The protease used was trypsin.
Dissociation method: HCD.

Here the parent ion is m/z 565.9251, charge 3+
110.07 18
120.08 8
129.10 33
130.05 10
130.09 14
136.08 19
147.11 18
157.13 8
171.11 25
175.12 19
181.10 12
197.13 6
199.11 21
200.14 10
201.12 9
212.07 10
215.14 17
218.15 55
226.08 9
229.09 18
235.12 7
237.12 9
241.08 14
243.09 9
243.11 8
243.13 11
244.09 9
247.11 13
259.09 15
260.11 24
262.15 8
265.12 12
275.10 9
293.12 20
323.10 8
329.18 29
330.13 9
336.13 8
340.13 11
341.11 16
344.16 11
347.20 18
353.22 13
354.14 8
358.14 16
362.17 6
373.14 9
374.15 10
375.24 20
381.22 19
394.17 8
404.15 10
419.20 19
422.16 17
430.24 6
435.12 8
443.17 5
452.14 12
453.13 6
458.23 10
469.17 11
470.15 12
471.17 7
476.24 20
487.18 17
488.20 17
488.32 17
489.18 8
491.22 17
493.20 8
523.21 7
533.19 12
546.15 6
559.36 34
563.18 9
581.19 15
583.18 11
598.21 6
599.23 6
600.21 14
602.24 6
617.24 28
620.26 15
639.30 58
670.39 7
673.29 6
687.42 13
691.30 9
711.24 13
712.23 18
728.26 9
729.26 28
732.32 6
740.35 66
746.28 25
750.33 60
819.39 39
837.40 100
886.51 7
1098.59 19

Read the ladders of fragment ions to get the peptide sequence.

Taking the precursor at m/z 565.9251 with its charge of 3+, we get a neutral mass of 1694.753 Da.

We read the y series from the C-terminus, starting from water plus a proton (19.018):
y1 147.11: +128.09 = K
y2 218.15: +71.04 = A
y3 347.20: +129.05 = E
y4 476.24: +129.04 = E
y5 639.30: +163.06 = Y
y6 740.35: +101.05 = T
y7 837.40: +97.05 = P
Taking the last y ion from MH+ leaves 858.36 = a gap, not read here

b fragments, read from the N-terminus, starting with one proton (1.007):
b2 260.11: +259.10 = a gap consistent with C(+57.02) + V, or M + Q
b3 374.15: +114.04 = N
b4 488.20: +114.05 = N
b5 617.24: +129.04 = E
b6 746.28: +129.04 = E

Across the two ladders, b 746.28 to the complement of y 837.40: 113.09 = L/I

From these steps alone: <gap 259.10>NNEELPTYEEAK. L = Leu or Ile.

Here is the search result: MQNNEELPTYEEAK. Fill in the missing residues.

Gap 259.10 -> MQ (259.099)
Whole peptide: calculated 1694.746 Da, measured 1694.753.

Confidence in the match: 99%
Assigned peaks: y1 at 147.11, y2 at 218.15, y3 at 347.20, y4 at 476.24, y5 at 639.30, y6 at 740.35, y7 at 837.40, y7^2 at 419.20, b2 at 260.11, b3 at 374.15, b4 at 488.20, b5 at 617.24, b6 at 746.28, y1-18 at 129.10, y1-17 at 130.09, y2-18 at 200.14, y2-17 at 201.12, y3-18 at 329.18, y4-18 at 458.23, y7-18 at 819.39, b4-17 at 471.17, b5-18 at 599.23, b5-17 at 600.21, b6-18 at 728.26, b6-17 at 729.26, internal PT-28 at 171.11, internal PT-18 at 181.10, internal PT at 199.11, internal NE-18 at 226.08, internal NN at 229.09, internal TY-28 at 237.12, internal EE-18 at 241.08, internal QN at 243.11, internal NE at 244.09, internal TY-18 at 247.11, internal EE at 259.09, internal TY at 265.12, internal YE-18 at 275.10, internal YE at 293.12, internal EEA at 330.13, internal NNE-18 at 340.13, internal PTY-18 at 344.16, internal NNE at 358.14, internal PTY at 362.17, internal NEE at 373.14, internal TYE at 394.17, internal YEE-18 at 404.15, internal YEE at 422.16, internal NNEE at 487.18, internal PTYE at 491.22, internal YEEA at 493.20, internal TYEE at 523.21, internal PTYEE at 620.26, internal PTYEEA at 691.30, immonium Y at 136.08